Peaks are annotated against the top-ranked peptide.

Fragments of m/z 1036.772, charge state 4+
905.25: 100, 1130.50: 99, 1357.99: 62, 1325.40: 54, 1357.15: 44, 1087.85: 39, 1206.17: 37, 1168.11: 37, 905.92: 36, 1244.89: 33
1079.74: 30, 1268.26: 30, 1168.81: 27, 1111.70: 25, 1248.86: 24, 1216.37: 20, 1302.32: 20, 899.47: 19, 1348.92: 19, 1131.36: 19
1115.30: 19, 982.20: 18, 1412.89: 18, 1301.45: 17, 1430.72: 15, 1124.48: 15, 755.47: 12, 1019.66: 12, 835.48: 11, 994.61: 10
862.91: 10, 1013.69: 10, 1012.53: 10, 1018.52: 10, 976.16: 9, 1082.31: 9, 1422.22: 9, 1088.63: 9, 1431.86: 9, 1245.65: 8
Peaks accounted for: nothing assigned
Match: unidentified
Measured neutral mass: 4143.059 Da

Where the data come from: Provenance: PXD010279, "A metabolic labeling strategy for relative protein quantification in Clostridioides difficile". The sample under study is from Clostridioides difficile 630. The sample: strain: 630Δerm; material: cells; extract: cytosolic protein fraction; medium: brain heart infusion (BHI) complex medium; time: late exponential phase; internal standard: 15N-labelled cells grown on 15N-CDCM. Proteolysis: trypsin. Fragmentation: CID; instrument: LTQ Orbitrap Velos. Fragment masses are of low resolution, good to about 0.5 m/z.